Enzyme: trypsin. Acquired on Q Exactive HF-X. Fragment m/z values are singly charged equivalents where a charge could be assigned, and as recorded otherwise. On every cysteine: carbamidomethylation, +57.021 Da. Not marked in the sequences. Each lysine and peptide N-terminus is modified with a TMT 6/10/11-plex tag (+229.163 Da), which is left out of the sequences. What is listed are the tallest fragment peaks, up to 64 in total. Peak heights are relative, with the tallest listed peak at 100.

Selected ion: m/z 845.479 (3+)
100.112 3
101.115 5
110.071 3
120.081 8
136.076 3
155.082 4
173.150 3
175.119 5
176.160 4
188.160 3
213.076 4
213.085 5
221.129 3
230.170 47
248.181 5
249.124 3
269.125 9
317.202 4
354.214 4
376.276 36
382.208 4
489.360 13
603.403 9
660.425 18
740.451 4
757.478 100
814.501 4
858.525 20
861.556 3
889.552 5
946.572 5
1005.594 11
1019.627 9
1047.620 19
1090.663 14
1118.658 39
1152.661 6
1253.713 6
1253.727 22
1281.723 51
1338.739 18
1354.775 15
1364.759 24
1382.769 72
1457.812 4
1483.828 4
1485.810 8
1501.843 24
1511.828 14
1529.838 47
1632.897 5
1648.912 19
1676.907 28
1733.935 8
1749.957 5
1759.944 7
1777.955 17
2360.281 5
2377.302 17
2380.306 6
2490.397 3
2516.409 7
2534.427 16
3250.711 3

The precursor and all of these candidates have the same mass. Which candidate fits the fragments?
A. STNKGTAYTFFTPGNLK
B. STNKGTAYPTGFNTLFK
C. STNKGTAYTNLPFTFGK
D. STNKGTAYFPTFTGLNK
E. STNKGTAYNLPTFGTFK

Option A. Matching b and y ions: 19 for A, 8 for B, 10 for C, 10 for D and 8 for E.

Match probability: 99%
Peak identities: 120.081 = imm(F), 136.076 = imm(Y), 155.082 = PG internal, 221.129 = TF-CO internal, 230.170 = intact tag, 249.124 = TF internal, 269.125 = PGN internal, 317.202 = b1, 376.276 = y1, 382.208 = PGNL internal, 489.360 = y2, 603.403 = y3, 660.425 = y4, 740.451 = y5-NH3, 757.478 = y5, 858.525 = y6, 861.556 = a4, 889.552 = b4, 946.572 = b5, 1005.594 = y7, 1019.627 = a6, 1047.620 = b6, 1090.663 = a7, 1118.658 = b7, 1152.661 = y8, 1253.713 = y9, 1253.727 = a8, 1281.723 = b8, 1354.775 = a9, 1364.759 = b9-H2O, 1382.769 = b9, 1501.843 = a10, 1511.828 = b10-H2O, 1529.838 = b10, 1648.912 = a11, 1676.907 = b11, 1749.957 = a12, 1759.944 = b12-H2O, 1777.955 = b12, 2534.427 = p